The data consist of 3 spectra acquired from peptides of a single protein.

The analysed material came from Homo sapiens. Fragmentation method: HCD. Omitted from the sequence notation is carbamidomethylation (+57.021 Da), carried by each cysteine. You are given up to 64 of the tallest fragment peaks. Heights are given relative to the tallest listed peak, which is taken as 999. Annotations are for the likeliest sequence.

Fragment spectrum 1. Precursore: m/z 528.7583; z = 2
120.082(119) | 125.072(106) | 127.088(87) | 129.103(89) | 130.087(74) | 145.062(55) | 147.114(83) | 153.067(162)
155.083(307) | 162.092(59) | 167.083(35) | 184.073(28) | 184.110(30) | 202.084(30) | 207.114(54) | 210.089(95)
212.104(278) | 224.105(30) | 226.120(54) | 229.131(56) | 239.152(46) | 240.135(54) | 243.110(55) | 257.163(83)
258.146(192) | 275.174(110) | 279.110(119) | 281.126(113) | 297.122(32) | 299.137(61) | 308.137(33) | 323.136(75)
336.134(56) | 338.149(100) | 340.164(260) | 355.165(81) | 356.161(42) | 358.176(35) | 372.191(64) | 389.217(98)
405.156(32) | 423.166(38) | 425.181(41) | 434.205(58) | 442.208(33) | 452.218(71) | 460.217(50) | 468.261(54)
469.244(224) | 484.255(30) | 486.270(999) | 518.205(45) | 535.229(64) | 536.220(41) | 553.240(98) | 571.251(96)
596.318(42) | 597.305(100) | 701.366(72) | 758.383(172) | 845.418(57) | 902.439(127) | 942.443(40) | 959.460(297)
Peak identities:
y1 147.114
y2 275.174
y3 389.217
y4 486.270
y6 701.366
y7 758.383
y8 845.418
y9 902.439
y10 959.460
b2 155.083
b3 212.104
b4 299.137
b5 356.161
b7 571.251
y1-H2O 129.103
y1-NH3 130.087
y2-H2O 257.163
y2-NH3 258.146
y3-NH3 372.191
y4-H2O 468.261
y4-NH3 469.244
y5-NH3 597.305
y10-NH3 942.443
b4-H2O 281.126
b5-H2O 338.149
b6-H2O 425.181
b7-H2O 553.240
a2 127.088
a3 184.110
int. GS 145.062
int. GGS-H2O 184.073
int. GGS 202.084
int. QP 226.120
int. NQ 243.110
int. QPN 340.164
Top candidate: PGGSGSQPNQK - firm

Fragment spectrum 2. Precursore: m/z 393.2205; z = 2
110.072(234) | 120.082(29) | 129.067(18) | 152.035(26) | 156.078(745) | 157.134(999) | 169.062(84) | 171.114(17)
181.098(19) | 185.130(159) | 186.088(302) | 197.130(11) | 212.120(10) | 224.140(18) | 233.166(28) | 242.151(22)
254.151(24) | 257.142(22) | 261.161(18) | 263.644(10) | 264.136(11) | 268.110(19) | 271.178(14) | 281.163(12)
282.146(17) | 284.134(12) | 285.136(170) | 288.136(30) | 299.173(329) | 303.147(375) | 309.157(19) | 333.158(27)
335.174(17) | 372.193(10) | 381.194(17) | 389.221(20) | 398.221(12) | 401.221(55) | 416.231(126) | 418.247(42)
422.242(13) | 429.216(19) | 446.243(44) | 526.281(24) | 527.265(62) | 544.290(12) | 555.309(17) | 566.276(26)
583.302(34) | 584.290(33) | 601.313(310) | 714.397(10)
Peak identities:
y1 156.078
y2 303.147
y3 416.231
y4 544.290
y5 601.313
y6 714.397
b2 185.130
b3 242.151
y2-H2O 285.136
y3-H2O 398.221
y4-H2O 526.281
y4-NH3 527.265
y4-NH3++ 264.136
y5-NH3 584.290
b3-H2O 224.140
a2 157.134
int. LG 171.114
int. GQ 186.088
int. LF-CO 233.166
int. LF 261.161
int. LGQ 299.173
int. QLF 389.221
int. GQLF 446.243
imm H 110.072
imm F 120.082
Top candidate: ALGQLFH - firm

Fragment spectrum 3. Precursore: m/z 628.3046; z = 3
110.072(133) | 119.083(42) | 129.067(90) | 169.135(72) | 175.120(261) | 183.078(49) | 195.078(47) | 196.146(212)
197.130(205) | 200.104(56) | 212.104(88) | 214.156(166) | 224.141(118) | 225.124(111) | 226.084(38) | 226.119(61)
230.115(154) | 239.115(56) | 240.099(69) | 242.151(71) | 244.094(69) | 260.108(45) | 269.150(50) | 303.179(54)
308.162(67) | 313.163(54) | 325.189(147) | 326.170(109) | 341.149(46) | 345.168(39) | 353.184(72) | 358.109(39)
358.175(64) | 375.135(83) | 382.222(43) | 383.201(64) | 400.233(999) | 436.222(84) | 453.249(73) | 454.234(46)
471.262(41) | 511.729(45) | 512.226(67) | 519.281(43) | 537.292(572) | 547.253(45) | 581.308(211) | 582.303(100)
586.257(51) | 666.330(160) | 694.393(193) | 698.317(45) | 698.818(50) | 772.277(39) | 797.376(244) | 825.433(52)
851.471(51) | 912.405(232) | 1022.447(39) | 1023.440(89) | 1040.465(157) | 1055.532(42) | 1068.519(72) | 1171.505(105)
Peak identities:
y1 175.120
y2 303.179
y3 400.233
y4 537.292
y4++ 269.150
y5 666.330
y6 797.376
y7 912.405
y8 1040.465
y9 1171.505
y9++ 586.257
b2 242.151
b4 471.262
y3-H2O 382.222
y4-H2O 519.281
y8-H2O 1022.447
y8-NH3 1023.440
y8-H2O++ 511.729
y8-NH3++ 512.226
y11-NH3++ 698.317
b2-H2O 224.141
b2-NH3 225.124
b3-H2O 325.189
b3-NH3 326.170
b4-H2O 453.249
b4-NH3 454.234
b5-H2O 581.308
b6-H2O 694.393
b7-H2O 825.433
b9-H2O 1068.519
a2 214.156
int. TQ-H2O 212.104
int. PQ 226.119
int. TQ 230.115
int. QD 244.094
int. MQ 260.108
int. TQQ 358.175
int. MQD 375.135
imm H 110.072
y11-NH3++ isotope 698.818
Top candidate: QLTQQLMQDMEHPQR - firm

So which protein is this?
Zyxin (ZYX, Q15942).

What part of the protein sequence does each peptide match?
PGGSGSQPNQK (285-295), QLTQQLMQDMEHPQR (361-375), ALGQLFH (400-406).

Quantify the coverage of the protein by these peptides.
In residues: 33 of 572, or 6%.